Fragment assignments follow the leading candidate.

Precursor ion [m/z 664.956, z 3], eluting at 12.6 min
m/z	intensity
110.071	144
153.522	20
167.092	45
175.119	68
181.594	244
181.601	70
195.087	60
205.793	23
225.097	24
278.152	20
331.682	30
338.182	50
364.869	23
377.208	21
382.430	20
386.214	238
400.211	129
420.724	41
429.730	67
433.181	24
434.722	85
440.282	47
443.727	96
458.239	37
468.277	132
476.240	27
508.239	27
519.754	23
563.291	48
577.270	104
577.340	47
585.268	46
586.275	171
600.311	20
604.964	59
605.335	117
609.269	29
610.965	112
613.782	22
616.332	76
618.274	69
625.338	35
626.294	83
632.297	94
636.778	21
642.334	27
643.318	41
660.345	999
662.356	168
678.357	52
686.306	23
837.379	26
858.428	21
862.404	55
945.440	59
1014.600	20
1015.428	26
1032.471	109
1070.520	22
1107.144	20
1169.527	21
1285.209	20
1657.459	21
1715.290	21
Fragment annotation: 110.071 [imm. H] | 167.092 [internal HG-CO] | 175.119 [y1] | 195.087 [internal HG] | 225.097 [internal HS] | 331.682 [b3 2+] | 338.182 [y2] | 400.211 [b4 2+] | 434.722 [b5-H2O 2+] | 440.282 [a1] | 443.727 [b5 2+] | 468.277 [b1] | 508.239 [b6-H2O 2+] | 563.291 [y5-H3PO4] | 577.340 [a2] | 605.335 [b2] | 609.269 [b8-H2O 2+] | 618.274 [b8 2+] | 632.297 [parent-H3PO4 3+] | 660.345 [y6-H3PO4] | 662.356 [b3] | 686.306 [b10-H2O 2+] | 862.404 [y8-H3PO4]
Call: (tmtpro)-YHGHSM(ox)SDPGVS(ph)YR [about even, 60%]; (tmtpro)-YHGHSM(ox)S(ph)DPGVSYR [less likely, 20%]; (tmtpro)-YHGHS(ph)M(ox)SDPGVSYR [less likely, 15%]
Protein match: Pyruvate dehydrogenase E1 component subunit alpha, somatic form, mitochondrial (Pdha1, P35486)
Species: Mus musculus

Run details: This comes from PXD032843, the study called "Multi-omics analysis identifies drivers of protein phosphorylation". The sample was prepared from Mus musculus. Recorded for this sample: strain: Collaborative Cross strains (mixed in multiplex); material: heart; treatment: fasted 6 hours; extract: Fe-NTA phosphopeptide enrichment; multiplexed samples: male and female mice of 58 Collaborative Cross strains plus pooled reference. The digestion used trypsin. Dissociation method: HCD.